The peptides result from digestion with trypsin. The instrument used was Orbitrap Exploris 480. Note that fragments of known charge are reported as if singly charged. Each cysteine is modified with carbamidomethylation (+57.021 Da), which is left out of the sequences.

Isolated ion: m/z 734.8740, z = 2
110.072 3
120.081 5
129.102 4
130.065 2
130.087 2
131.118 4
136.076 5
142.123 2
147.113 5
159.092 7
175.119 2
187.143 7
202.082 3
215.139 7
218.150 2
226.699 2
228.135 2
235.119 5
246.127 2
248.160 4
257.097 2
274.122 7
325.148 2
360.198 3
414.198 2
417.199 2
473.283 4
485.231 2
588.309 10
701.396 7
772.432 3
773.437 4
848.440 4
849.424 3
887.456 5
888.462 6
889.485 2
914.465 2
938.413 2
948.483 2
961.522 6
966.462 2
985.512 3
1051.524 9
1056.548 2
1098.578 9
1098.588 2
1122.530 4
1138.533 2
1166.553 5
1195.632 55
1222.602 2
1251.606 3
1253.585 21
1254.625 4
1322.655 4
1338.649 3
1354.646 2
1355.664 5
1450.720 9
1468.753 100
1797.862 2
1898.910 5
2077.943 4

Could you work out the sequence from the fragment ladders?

The precursor sits at m/z 734.8740 with charge 2+, so the neutral mass is 1467.733 Da.

From the C-terminus, the y series, with water plus one proton (19.018) as its origin:
y1 147.113: +128.095 = K
y2 248.160: +101.047 = T
y? 848.440: +600.280 = a gap, left open
y? 961.522: +113.082 = L/I
y? 1098.578: +137.056 = H
y? 1195.632: +97.054 = P
y? 1355.664: +160.032 = C(+57.02)
Difference between MH+ and the last y ion: 113.08 = L/I

b ions in order from the N-terminus, measured from a proton (1.007):
b2 274.122: +273.115 = possibly C(+57.02) + L/I, or S + W (order not shown)
b? 1122.530: +848.408 = a gap, left open
MH+ minus water minus the last b ion: 328.20 = a gap, left open

From b 1122.530, y 848.440 and the neutral mass: 501.22 = a gap, left open
From b 1122.530, y 248.160 and the neutral mass: 99.06 = V

Putting the steps together: LCPHL[501.22]VTK. This is not a full sequence. Any L could be I.

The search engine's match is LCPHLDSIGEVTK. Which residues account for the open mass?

The gap of 501.22 is DSIGE, calculated 501.207.
The whole peptide comes to 1467.739 Da, against 1467.733 measured.

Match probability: 0.99
Ion assignments: 147.113 (y1) | 248.160 (y2) | 848.440 (y8) | 961.522 (y9) | 1098.578 (y10) | 1195.632 (y11) | 1355.664 (y12) | 274.122 (b2) | 1122.530 (b10) | 129.102 (y1-H2O) | 130.087 (y1-NH3) | 1338.649 (y12-NH3) | 246.127 (a2) | 1468.753 (p) | 110.072 (imm. H)